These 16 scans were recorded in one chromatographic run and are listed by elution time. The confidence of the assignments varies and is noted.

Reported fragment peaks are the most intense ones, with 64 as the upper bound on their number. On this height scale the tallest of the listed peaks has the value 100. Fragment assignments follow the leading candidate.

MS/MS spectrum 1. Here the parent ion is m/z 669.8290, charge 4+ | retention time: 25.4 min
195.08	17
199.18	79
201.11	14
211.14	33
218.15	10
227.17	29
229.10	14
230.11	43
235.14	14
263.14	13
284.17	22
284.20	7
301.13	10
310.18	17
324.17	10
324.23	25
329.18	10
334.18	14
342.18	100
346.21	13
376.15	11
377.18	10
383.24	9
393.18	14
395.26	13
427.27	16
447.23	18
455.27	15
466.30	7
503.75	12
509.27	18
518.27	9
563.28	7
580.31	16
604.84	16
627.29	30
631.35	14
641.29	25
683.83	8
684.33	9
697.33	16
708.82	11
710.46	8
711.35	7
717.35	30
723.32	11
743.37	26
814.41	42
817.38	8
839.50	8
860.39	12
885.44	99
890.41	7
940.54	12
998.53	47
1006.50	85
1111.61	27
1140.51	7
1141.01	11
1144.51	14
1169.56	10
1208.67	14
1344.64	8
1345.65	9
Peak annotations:
ion	m/z
a2	199.18
b2	227.17
b3	284.20
y2	310.18
internal-PYD	376.15
y3	447.23
y8^2+	503.75
y4	518.27
y5	631.35
internal-PYDLAH	697.33
y21^3+	817.38
y8	1006.50
y19^2+	1140.51
y19^2+ 13C	1141.01
y9	1169.56
Best candidate: ILGLDDSALKDN[+0.9840]NHYPYDLAHYK (tentative, 40%); else ILGLDDSALKDNN[+0.9840]HYPYDLAHYK (tentative, 40%)
Localization is not certain.

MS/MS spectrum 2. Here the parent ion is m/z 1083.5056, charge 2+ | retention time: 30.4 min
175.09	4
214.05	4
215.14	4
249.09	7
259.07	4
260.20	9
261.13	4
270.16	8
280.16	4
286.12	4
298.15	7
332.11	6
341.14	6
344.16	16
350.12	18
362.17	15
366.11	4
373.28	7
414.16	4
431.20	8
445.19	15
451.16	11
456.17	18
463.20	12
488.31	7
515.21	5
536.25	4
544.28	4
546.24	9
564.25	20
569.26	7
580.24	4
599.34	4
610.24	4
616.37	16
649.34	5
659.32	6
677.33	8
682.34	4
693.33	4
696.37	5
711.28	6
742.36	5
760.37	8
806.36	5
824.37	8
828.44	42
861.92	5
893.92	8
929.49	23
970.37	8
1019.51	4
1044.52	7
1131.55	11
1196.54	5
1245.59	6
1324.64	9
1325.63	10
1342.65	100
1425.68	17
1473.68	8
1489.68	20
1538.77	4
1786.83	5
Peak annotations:
ion	m/z
b2	215.14
y2	260.20
internal-IM[+15.9949]	261.13
internal-PDQ	341.14
internal-MW[+31.9898]	350.12
y3	373.28
internal-PNSD	414.16
internal-TMW[+31.9898]	451.16
internal-PDQD	456.17
internal-MW[+31.9898]I	463.20
y4	488.31
internal-PNSDT	515.21
a4	536.25
b4-H2O	546.24
b4	564.25
internal-PDQDL	569.26
y5-NH3	599.34
internal-MW[+31.9898]IM[+15.9949]	610.24
y5	616.37
a5	649.34
b5-H2O	659.32
b5	677.33
internal-PDQDLL	682.34
b6-CH4SO	760.37
b6-H2O	806.36
b6	824.37
y7	828.44
y8	929.49
y9	1044.52
y10	1131.55
y11	1245.59
y12-H2O	1324.64
y12-NH3	1325.63
y12	1342.65
y13-CH4SO	1425.68
y13	1489.68
y14-CH4SO	1538.77
Best candidate: LTMW[+31.9898]IM[+15.9949]PNSDTPDQDLLK (tentative, 45%); else LTM[+15.9949]W[+31.9898]IMPNSDTPDQDLLK (tentative, 45%)
Localization is not certain.
Taxon: Acetivibrio thermocellus

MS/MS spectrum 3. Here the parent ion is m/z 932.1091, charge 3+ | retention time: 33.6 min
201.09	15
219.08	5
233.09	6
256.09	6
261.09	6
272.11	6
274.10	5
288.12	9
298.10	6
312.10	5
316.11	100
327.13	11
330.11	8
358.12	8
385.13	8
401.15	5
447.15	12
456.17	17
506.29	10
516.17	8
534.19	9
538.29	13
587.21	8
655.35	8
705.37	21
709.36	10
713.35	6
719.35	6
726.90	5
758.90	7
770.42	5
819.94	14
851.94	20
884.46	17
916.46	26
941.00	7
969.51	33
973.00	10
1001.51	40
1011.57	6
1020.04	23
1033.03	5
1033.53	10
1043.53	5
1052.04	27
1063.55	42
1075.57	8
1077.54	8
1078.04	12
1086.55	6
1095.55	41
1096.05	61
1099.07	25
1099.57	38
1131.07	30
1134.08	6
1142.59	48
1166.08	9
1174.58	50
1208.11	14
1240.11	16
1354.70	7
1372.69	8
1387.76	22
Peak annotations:
ion	m/z
a3	288.12
b3-H2O	298.10
b3	316.11
b4	447.15
b5-H2O	516.17
b5	534.19
b6-H2O	587.21
y9-NH3	1043.53
y19-NH3^2+	1086.55
Best candidate: DAEMSATTGIEWVQVDVTRPVMSN[+0.9840]R selected as M+1 (tentative, 50%); else DAEMSATTGIEWVQ[+0.9840]VDVTRPVMSNR selected as M+1 (speculative, 5%)

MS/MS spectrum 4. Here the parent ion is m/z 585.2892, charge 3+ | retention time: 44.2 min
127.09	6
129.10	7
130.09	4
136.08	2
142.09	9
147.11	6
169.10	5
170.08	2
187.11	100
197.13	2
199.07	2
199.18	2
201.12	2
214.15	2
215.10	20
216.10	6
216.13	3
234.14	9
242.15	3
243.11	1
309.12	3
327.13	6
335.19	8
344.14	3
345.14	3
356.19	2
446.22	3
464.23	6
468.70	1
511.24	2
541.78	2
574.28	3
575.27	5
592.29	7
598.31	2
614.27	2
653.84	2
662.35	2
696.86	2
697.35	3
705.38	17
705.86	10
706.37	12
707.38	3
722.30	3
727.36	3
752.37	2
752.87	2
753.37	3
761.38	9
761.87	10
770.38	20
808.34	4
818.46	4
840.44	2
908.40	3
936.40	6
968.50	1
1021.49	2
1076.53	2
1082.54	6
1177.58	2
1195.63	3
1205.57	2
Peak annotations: nothing assigned
Best candidate: unassigned

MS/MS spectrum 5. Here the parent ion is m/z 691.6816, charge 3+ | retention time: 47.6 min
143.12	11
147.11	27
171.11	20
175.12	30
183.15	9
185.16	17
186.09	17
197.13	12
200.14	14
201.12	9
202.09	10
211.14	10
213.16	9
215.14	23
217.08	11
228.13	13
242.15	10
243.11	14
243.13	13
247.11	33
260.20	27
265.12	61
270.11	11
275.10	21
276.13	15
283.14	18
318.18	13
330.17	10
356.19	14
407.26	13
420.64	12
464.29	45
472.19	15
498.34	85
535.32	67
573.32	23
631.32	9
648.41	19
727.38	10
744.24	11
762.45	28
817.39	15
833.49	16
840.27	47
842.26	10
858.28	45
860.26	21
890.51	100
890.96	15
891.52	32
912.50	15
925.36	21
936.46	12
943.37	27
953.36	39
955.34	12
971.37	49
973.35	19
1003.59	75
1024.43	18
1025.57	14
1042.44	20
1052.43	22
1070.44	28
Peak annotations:
ion	m/z
internal-LG-CO	143.12
y1	147.11
internal-LG	171.11
internal-LV-CO	185.16
internal-GQ	186.09
internal-NL-CO	200.14
internal-LV	213.16
internal-NL	228.13
internal-LGA	242.15
internal-GAN	243.11
y2	260.20
a2	265.12
b2-H2O	275.10
internal-AGF	276.13
internal-GFL	318.18
internal-LGAN	356.19
y3	407.26
y4	464.29
y5	535.32
y6	648.41
b6	744.24
y7	762.45
y8	833.49
b7-H2O	840.27
b7	858.28
y9	890.51
y17^2+	890.96
a8	943.37
b8-H2O	953.36
b8	971.37
y10	1003.59
a9	1042.44
b9-H2O	1052.43
b9	1070.44
Best candidate: EYGQEDNLVLGANIAGFLK plus a sodium ion in place of a proton (+21.982 Da), site not determined (good, 90%)
Taxon: Acetivibrio thermocellus

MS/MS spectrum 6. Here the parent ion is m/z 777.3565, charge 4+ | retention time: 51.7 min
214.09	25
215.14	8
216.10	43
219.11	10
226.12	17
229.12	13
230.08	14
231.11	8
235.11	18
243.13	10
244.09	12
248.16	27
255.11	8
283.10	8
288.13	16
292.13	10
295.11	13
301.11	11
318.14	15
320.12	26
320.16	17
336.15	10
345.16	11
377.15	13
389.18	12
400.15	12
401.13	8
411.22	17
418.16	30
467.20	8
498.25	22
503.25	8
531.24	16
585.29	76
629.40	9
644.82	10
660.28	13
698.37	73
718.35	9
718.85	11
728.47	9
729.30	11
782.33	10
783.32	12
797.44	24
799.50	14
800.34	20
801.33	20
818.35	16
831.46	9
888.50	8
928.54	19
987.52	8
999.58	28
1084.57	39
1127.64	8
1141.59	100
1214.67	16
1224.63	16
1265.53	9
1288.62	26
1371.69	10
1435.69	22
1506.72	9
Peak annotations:
ion	m/z
internal-IE-CO	215.14
b2	216.10
internal-AF	219.11
internal-DI	229.12
internal-GDG	230.08
internal-AY	235.11
internal-IE	243.13
internal-DGA	244.09
y2	248.16
internal-PW[+3.9949]	288.13
internal-GAY	292.13
internal-FM[+15.9949]	295.11
internal-GDGA	301.11
internal-YAT-H2O	318.14
internal-FGD	320.12
internal-TAF	320.16
internal-YAT	336.15
internal-GPW[+3.9949]	345.16
internal-FGDG	377.15
b4-H2O	400.15
b4-NH3	401.13
y3	411.22
b4	418.16
internal-TAFM[+15.9949]	467.20
y4	498.25
a5	503.25
b5	531.24
y5	585.29
y11^2+	644.82
b6	660.28
y6	698.37
y12^2+	718.35
y12^2+ 13C	718.85
b7-H2O	729.30
y7	797.44
b8-H2O	800.34
b8-NH3	801.33
b8	818.35
y8	987.52
y9	1084.57
y10	1141.59
y11-CH4SO	1224.63
b13	1265.53
y11	1288.62
y12-CH4SO	1371.69
y12	1435.69
y13	1506.72
Best candidate: NTSDIESAFGDGAYATAFM[+15.9949]GPW[+3.9949]VISSYTK (good, 90%)
Mods: oxidation on M19 and oxidation to kynurenine on W22 | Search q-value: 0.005 | Taxon: Acetivibrio thermocellus | Stretches of unproven order: N1-T2, S3-D4, S7-A8, F9-A13, Y14-T16, T28-K29

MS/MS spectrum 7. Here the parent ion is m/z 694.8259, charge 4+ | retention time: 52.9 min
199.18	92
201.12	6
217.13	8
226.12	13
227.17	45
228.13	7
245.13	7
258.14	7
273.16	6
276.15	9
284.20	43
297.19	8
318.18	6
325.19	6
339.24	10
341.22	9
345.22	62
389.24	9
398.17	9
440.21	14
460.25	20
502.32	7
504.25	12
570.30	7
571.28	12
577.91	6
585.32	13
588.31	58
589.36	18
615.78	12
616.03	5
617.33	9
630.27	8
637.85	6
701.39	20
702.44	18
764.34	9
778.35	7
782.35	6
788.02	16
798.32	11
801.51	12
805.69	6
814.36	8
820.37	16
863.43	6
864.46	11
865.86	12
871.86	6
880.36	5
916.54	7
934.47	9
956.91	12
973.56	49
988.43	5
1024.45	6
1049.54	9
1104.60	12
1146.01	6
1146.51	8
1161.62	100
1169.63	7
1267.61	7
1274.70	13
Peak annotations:
ion	m/z
internal-PAG	226.12
internal-AGV	228.13
b3	318.18
internal-PAGV	325.19
y3	345.22
internal-PAGVD	440.21
y4	460.25
y5-H2O	570.30
y5-NH3	571.28
y5	588.31
y6	701.39
y20^3+	764.34
y21^3+	788.02
y22^3+	820.37
y7	864.46
b18^2+	956.91
y9	1049.54
y20^2+	1146.01
y20^2+ 13C	1146.51
y11	1267.61
Best candidate: GIFPAGVDFTTDLHSMGQYIQDGLR, carrying a potassium ion in place of a proton (+37.956 Da) at an undetermined site (tentative, 40%)

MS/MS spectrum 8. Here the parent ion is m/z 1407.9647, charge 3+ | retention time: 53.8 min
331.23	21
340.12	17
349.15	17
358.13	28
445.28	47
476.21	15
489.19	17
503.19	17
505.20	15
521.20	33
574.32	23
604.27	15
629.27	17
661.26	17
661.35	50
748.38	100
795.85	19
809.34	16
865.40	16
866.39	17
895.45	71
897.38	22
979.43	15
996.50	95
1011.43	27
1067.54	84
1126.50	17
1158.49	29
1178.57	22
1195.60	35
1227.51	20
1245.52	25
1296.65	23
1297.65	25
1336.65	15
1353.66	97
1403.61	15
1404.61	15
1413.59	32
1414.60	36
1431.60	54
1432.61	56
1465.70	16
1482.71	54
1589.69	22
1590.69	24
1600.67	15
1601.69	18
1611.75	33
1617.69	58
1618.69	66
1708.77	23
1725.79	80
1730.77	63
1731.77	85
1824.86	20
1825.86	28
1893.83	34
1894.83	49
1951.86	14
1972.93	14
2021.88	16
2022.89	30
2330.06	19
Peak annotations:
ion	m/z
y3	331.23
internal-NFS	349.15
y4	445.28
internal-DFVN	476.21
y5	574.32
b5	661.26
y6	661.35
y7	748.38
b12^2+	809.34
y8	895.45
b7	897.38
y9	996.50
b8	1011.43
y10	1067.54
b9	1158.49
y11-NH3	1178.57
y11	1195.60
b10-H2O	1227.51
b10	1245.52
y12	1296.65
y12 13C	1297.65
y13	1353.66
a11	1403.61
a11 13C	1404.61
b11-H2O	1413.59
b11-H2O 13C	1414.60
b11	1431.60
b11 13C	1432.61
y14	1482.71
a12	1589.69
a12 13C	1590.69
b12-NH3	1600.67
b12-NH3 13C	1601.69
y15	1611.75
b12	1617.69
b12 13C	1618.69
y16-NH3	1708.77
y16	1725.79
b13	1730.77
y31^2+	1731.77
y17	1824.86
y17 13C	1825.86
b14	1893.83
b14 13C	1894.83
b16	2021.88
b16 13C	2022.89
Best candidate: NDW[+31.9898]NVVHNFSWWIYGAGGDFVNEEGTQATFSSENALK (fair, 80%)

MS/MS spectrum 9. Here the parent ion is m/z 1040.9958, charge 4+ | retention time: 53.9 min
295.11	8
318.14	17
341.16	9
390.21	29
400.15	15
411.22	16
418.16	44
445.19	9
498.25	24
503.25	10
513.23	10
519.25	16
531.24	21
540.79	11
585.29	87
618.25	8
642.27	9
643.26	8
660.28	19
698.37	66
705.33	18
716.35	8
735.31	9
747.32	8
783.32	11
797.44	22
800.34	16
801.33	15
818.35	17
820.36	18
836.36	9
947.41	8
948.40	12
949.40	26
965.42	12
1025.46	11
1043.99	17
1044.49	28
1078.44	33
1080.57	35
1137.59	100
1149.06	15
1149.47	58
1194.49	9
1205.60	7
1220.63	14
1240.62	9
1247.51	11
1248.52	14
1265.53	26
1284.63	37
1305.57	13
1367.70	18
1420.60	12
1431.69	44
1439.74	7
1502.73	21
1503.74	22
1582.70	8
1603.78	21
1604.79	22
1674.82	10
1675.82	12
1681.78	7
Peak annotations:
ion	m/z
y3	390.21
internal-SLED	445.19
b8^2+	513.23
y4	519.25
y5	705.33
b11^2+	735.31
y6	820.36
y7	949.40
b8	1025.46
b16^2+	1043.99
b16^2+ 13C	1044.49
y8	1078.44
b18^2+	1149.06
b19^2+	1205.60
y11	1305.57
y12	1420.60
b12	1582.70
b13	1681.78
Best candidate: TKEEM[+15.9949]INYWEELVNKYPIISLEDGVAEEDWEGWK selected as M+2 (firm, 99%)
Mods: oxidation on M5 | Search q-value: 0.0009 | Taxon: Acetivibrio thermocellus | Stretches of unproven order: T1-Y8, W9-E11, N14-Y16, P17-I18, S20-E22, G24-A26, G32-K34

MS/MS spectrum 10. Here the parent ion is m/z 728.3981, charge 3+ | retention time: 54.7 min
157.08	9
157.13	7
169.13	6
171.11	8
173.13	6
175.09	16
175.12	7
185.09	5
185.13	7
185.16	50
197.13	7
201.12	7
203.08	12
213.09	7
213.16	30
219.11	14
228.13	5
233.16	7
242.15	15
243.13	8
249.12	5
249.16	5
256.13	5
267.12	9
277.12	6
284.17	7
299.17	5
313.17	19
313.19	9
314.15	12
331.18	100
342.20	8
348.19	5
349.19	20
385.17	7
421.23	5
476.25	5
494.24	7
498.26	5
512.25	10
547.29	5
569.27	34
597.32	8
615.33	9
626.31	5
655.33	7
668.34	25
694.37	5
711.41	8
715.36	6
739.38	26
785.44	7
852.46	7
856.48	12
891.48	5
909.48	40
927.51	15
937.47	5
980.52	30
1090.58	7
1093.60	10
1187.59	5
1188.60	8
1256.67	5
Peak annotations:
ion	m/z
internal-AL-CO	157.13
internal-LG	171.11
internal-AL	185.13
a2	185.16
b2	213.16
internal-AVG	228.13
internal-ALG	242.15
internal-IE	243.13
internal-ALGA	313.19
y2-H2O	331.18
b3	342.20
internal-AYL	348.19
y2	349.19
y3-H2O	494.24
y3	512.25
y4	569.27
b6-H2O	597.32
b6	615.33
y5	668.34
y6	739.38
b8	785.44
y7	852.46
b9	856.48
y8	909.48
b10	927.51
y9	980.52
b11	1090.58
y10	1093.60
y11	1256.67
Best candidate: VIETTALGAAYLAGLAVGYW[+15.9949]K (fair, 75%)

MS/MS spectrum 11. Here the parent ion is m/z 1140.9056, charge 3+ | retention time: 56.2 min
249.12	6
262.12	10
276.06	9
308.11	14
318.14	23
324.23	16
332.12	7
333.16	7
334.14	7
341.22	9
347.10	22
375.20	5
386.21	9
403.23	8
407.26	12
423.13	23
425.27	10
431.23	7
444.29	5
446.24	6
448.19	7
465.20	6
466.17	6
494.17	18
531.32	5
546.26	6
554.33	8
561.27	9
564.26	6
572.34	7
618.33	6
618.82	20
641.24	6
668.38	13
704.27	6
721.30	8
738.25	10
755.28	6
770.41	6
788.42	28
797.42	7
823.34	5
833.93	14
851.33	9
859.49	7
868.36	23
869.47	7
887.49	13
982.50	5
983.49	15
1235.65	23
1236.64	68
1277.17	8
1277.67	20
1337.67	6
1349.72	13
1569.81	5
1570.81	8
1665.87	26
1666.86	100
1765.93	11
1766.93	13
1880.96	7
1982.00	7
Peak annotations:
ion	m/z
internal-TF	249.12
internal-FN	262.12
internal-C[+57.0215]D	276.06
b2	308.11
internal-PGY	318.14
internal-IPI	324.23
internal-AFN	333.16
internal-DAF	334.14
internal-C[+57.0215]DA	347.10
internal-FNI	375.20
b3	423.13
internal-PIIT	425.27
internal-PGYL	431.23
y4	444.29
internal-AFNI	446.24
internal-DAFN	448.19
internal-TFTD	465.20
a4	466.17
b4	494.17
y5	531.32
internal-PIITF	572.34
y12^2+	618.82
b5	641.24
y6	668.38
b6-NH3	738.25
b6	755.28
y7	797.42
y16^2+	833.93
b7-NH3	851.33
b7	868.36
y19-H2O^2+	982.50
y9	983.49
y12	1236.64
y24^2+	1277.17
y24^2+ 13C	1277.67
y13	1349.72
y15	1569.81
y15 13C	1570.81
y16	1666.86
y17	1765.93
y17 13C	1766.93
y18	1880.96
y19	1982.00
Best candidate: FC[+57.0215]DAFNIPIITFTDVPGYLPGVGQ[+0.9840]EHSGVIR (good, 95%)
Mods: carbamidomethylation on C2 and deamidation on Q24 | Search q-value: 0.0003 | Taxon: Acetivibrio thermocellus | Stretches of unproven order: F1-C2, P8-F12, G17-Y18, P20-V22, G23-Q24, G28-R31

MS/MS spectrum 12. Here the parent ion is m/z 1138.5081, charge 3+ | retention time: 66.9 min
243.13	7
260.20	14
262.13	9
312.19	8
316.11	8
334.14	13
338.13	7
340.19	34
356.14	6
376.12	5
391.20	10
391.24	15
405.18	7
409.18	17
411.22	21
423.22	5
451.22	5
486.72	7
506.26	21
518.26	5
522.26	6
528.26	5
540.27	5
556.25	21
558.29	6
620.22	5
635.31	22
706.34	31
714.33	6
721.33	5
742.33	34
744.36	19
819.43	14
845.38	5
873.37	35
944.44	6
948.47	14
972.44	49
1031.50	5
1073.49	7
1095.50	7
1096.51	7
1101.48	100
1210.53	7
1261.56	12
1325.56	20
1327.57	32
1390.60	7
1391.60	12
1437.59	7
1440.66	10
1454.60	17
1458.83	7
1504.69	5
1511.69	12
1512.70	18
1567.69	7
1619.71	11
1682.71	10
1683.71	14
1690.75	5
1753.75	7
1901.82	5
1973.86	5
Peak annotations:
ion	m/z
internal-EI	243.13
y2	260.20
b3-H2O	262.13
internal-AED	316.11
internal-FAD	334.14
internal-EPE-H2O	338.13
internal-PEI	340.19
internal-EPE	356.14
internal-EDM	376.12
y3	391.24
internal-AFAD	405.18
b4	409.18
internal-PEIA	411.22
b8^2+	486.72
y4	506.26
a5	528.26
b5	556.25
internal-PEIAF	558.29
y5	635.31
y6	706.34
a6	714.33
b6	742.33
y7	819.43
a7	845.38
b7	873.37
a8	944.44
y8	948.47
b8	972.44
y9-CH4SO	1031.50
a9	1073.49
y9	1095.50
y9 13C	1096.51
b9	1101.48
y10	1210.53
y22-NH3^2+	1261.56
y11	1325.56
b11	1327.57
y12-CH4SO	1390.60
y12-CH4SO 13C	1391.60
b12	1440.66
y12	1454.60
b13	1511.69
b13 13C	1512.70
y13	1567.69
y14	1682.71
y14 13C	1683.71
y15	1753.75
Best candidate: HAAEFWMVEPEIAFADLEDDM[+15.9949]ELAEDMLK selected as M+2 (firm, 99%)
Mods: oxidation on M21 | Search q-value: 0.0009 | Taxon: Acetivibrio thermocellus | Stretches of unproven order: H1-E4, P10-E11, L28-K29

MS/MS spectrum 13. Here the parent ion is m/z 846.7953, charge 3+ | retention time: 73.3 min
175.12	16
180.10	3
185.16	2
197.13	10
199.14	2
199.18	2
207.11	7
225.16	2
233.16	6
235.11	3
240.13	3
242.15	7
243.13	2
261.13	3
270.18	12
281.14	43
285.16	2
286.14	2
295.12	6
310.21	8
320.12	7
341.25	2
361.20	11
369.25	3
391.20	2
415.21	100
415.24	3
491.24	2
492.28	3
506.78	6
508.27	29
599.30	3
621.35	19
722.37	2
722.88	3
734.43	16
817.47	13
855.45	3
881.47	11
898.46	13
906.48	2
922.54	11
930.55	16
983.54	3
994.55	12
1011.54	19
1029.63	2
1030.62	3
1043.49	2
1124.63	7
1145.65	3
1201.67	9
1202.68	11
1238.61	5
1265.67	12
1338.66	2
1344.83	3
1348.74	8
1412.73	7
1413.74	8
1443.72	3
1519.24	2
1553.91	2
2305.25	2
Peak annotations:
ion	m/z
y1	175.12
b3	270.18
internal-GNI	285.16
internal-FGD	320.12
a4	341.25
y2	361.20
b4	369.25
y3-NH3	491.24
y3	508.27
b6	599.30
y4	621.35
b14^2+	722.37
b14^2+ 13C	722.88
y5	734.43
y6-CH4SO	817.47
y6	881.47
b9	898.46
y7-CH4SO	930.55
y7	994.55
b10	1011.54
b11	1124.63
y10-CH4SO	1201.67
y10-CH4SO 13C	1202.68
y10	1265.67
y11-CH4SO	1348.74
y11	1412.73
y11 13C	1413.74
Best candidate: LGVVDDKGNILFGDVLM[+15.9949]ILFWR selected as M+2 (firm, 99%)
Mods: oxidation on M17 | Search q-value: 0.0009 | Taxon: Coprothermobacter proteolyticus | Stretches of unproven order: L1-V3, K7-N9, G13-D14

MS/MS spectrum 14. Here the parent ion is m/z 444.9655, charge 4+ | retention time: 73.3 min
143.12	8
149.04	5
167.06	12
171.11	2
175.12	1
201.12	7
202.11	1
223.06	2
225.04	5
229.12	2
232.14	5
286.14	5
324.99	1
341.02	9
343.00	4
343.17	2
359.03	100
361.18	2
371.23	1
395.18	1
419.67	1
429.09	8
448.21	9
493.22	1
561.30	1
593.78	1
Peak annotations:
ion	m/z
a2	143.12
b2	171.11
y1	175.12
y2	232.14
b3	286.14
y3-H2O	343.17
y3	361.18
y4	448.21
y9-H2O^2+	493.22
y5	561.30
Best candidate: GIDIFDLVDGFISEGR and an aluminium ion in place of three protons (+23.958 Da), position not fixed by the fragments (tentative, 40%)

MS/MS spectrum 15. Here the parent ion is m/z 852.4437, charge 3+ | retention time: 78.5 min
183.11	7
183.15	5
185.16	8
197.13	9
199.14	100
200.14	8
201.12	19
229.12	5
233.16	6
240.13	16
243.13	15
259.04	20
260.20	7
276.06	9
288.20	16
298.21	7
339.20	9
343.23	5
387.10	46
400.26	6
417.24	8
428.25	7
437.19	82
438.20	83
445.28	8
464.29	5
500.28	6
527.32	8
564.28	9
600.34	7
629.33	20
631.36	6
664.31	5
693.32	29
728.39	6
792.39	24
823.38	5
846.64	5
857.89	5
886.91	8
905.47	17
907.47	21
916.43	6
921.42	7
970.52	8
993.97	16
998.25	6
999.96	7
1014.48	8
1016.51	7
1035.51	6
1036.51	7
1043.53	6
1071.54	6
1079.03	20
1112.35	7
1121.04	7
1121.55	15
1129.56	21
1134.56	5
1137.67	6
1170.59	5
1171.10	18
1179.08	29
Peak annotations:
ion	m/z
b2	199.14
y2	260.20
b3	298.21
y4-NH3	428.25
y4	445.28
y5	631.36
y15-NH3^2+	857.89
y7	907.47
y18^2+	993.97
y20^2+	1079.03
y21-NH3^2+	1121.04
y21-NH3^2+ 13C	1121.55
y21^2+	1129.56
y22^2+	1179.08
Best candidate: VVVTGLGVVSALGTEIDEFWNAIK plus a potassium ion in place of a proton (+37.956 Da), site not determined (tentative, 40%)

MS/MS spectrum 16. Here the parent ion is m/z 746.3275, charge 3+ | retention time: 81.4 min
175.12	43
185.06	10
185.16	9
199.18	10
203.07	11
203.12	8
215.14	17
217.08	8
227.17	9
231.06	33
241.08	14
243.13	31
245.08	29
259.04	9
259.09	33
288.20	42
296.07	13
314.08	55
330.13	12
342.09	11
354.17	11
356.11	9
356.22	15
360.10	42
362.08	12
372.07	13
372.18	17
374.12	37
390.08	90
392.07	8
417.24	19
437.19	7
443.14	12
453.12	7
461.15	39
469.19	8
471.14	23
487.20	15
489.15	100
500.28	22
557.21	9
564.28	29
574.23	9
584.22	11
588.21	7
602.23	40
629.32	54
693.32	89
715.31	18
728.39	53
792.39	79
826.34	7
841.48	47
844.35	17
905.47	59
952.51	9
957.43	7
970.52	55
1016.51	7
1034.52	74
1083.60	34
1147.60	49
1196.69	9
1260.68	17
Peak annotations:
ion	m/z
y1	175.12
internal-LL-CO	199.18
internal-DD-CO	203.07
internal-EL-CO	215.14
internal-DE-CO	217.08
internal-LL	227.17
internal-DD	231.06
internal-EE-H2O	241.08
internal-EL	243.13
internal-DE	245.08
b2	259.04
internal-EE	259.09
y2	288.20
internal-VDD	330.13
internal-DDE-H2O	342.09
internal-EEL-H2O	354.17
internal-DEE-H2O	356.11
internal-ELL	356.22
internal-DDE	360.10
a3	362.08
b3-H2O	372.07
internal-EEL	372.18
internal-DEE	374.12
b3	390.08
y3	417.24
a4	461.15
b4-H2O	471.14
internal-DEEL	487.20
b4	489.15
y4-CH4SO	500.28
y4	564.28
y5-CH4SO	629.32
y5	693.32
y6-CH4SO	728.39
y6	792.39
y7-CH4SO	841.48
y7	905.47
y8-CH4SO	970.52
y8-H2O	1016.51
y8	1034.52
y9-CH4SO	1083.60
y9	1147.60
y10-CH4SO	1196.69
y10	1260.68
Best candidate: C[+39.9949]DMVDDEELLELVEM[+15.9949]EIR (fair, 75%)

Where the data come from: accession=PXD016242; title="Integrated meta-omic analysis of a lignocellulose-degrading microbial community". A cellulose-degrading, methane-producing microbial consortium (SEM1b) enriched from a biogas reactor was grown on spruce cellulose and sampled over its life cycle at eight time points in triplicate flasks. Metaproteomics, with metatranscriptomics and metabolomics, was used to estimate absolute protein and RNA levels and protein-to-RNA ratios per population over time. Experimental condition: organism: SEM1b microbial consortium (Ruminiclostridium thermocellum, Coprothermobacter proteolyticus, Methanothermobacter thermautotrophicus and others); material: cells from culture; medium: spruce cellulose medium; time: 18 h. Enzyme used for proteolysis: trypsin. Instrument: Q Exactive (fragmentation by HCD).